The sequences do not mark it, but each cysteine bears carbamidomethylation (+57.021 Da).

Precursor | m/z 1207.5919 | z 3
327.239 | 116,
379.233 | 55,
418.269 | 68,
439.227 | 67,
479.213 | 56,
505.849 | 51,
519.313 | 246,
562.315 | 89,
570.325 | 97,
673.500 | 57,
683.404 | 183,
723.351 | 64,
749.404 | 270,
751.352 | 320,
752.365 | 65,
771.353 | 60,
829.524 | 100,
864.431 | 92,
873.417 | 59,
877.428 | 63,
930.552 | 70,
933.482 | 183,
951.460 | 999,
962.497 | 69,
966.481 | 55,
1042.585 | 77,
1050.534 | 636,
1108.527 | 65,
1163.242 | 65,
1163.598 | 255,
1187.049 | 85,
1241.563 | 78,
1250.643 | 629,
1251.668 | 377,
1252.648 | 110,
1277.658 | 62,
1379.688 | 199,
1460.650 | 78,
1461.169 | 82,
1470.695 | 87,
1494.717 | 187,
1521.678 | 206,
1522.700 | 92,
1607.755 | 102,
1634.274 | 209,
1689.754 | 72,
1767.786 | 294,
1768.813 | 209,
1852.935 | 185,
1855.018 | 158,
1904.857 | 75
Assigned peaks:
418.269 → y4
519.313 → y5 +T
749.404 → y7 +TE
864.431 → y8 +D
951.460 → y9 +S
1050.534 → y10 +V
1163.598 → y11 +L
1250.643 → y12 +S
1379.688 → y13 +E
1607.755 → y15 +NN
1767.786 → y16 +C
570.325 → b6
683.404 → b7 +I
1852.935 → b17
1460.650 → y26-NH3++
Suggested sequence: LAGLSQITNQLHTFNDVCNNESLVSDTETSIAK picked at isotope +1
Posterior probability: 0.60
Other candidates: LAGLSQITNQLHTFNDVCNN(+0.98)ESLVSDTETSIAK (confidence 0.25); other (confidence 0.15)
Deamidation and a 13C precursor both add about 1 Da.
Protein match: Ubiquitin carboxyl-terminal hydrolase 34 (USP34, Q70CQ2)
Location: 331-363
Taxon: Homo sapiens
Observed mass: 3619.754 Da (M+1 peak)

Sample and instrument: The specimen is from Homo sapiens. Recorded for this sample: strain: U2OS; treatment: untreated; time: 0 h; extract: His10-SUMO-2 conjugate purification (denaturing). Digest: trypsin. Fragmented by HCD.